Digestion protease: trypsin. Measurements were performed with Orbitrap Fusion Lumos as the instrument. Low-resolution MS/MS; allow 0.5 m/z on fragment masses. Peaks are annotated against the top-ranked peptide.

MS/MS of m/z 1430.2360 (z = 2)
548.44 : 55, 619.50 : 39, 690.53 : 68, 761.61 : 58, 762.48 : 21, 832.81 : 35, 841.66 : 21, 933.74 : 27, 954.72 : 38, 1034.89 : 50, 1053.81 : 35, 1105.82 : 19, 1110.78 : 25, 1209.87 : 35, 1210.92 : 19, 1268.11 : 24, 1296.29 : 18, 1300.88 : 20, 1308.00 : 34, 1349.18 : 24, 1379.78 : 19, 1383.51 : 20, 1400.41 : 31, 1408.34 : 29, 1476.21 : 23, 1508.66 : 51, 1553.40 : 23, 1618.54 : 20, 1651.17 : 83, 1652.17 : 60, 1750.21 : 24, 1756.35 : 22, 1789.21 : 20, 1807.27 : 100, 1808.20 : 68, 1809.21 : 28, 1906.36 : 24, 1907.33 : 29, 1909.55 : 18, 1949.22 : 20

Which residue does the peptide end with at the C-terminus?
R (arginine).

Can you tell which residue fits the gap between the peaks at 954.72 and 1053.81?
The residue matching the gap of 99.09 is valine (V), residue mass 99.07.

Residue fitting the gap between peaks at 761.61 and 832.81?
Gap: 71.20 | Match: alanine (A) | Residue mass: 71.04

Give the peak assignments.
y4 at 548.44, y5 +A at 619.50, y6 +A at 690.53, y7 +A at 761.61, y8 +A at 832.81, y9 +T at 933.74, y10 +T at 1034.89, y11 +A at 1105.82, y13 +DS at 1308.00, y16 +DDL at 1651.17, y17 +V at 1750.21, y18 +G at 1807.27, y19 +V at 1906.36, b8 at 841.66, b9 +I at 954.72, b10 +V at 1053.81, b11 +G at 1110.78, b12 +V at 1209.87, y18-H2O at 1789.21, y7+i at 762.48, b12+i at 1210.92, y16+i at 1652.17, y18+i at 1808.20, y19+i at 1907.33

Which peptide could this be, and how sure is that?
DAVEVLDVIVGVDDLDSATTAAAAYIPR (99%)

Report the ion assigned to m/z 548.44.
m/z 548.44 is identified as y4, representing the last 4 residues (YIPR), charge 1+.